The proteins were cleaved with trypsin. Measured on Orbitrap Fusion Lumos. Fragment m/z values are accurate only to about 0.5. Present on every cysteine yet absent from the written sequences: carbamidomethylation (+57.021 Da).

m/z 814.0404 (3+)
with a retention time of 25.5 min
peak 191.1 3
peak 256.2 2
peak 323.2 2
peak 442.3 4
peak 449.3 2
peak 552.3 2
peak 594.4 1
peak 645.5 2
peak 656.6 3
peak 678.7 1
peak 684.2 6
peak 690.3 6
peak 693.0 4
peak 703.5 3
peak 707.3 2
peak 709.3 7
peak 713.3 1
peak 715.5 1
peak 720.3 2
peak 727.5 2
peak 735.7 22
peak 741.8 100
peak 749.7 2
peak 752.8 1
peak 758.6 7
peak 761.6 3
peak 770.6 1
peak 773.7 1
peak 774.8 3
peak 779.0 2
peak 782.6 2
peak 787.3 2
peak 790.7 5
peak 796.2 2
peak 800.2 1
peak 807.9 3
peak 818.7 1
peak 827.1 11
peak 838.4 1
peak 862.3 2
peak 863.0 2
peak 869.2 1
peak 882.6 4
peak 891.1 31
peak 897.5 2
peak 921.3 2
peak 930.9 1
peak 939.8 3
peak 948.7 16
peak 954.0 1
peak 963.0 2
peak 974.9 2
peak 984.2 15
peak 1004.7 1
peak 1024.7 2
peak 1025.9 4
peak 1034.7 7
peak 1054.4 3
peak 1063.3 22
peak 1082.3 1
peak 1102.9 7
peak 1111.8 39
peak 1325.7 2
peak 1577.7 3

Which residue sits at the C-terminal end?
Arginine [R].

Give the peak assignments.
191.1 [a2]; 323.2 [y5^2]; 449.3 [y7^2]; 645.5 [y5]; 656.6 [y18^3]; 693.0 [y12^2]; 709.3 [y20^3]; 735.7 [y21-H2O^3]; 741.8 [y21^3]; 758.6 [y13^2]; 827.1 [y14^2]; 891.1 [y16^2]; 948.7 [y17^2]; 984.2 [y18^2]; 1034.7 [y19^2]; 1063.3 [y20^2]; 1111.8 [y21^2]

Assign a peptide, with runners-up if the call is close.
AFPGTADGAHMSTGLEHDEQGRR
Probability correct: 0.99
Next best: none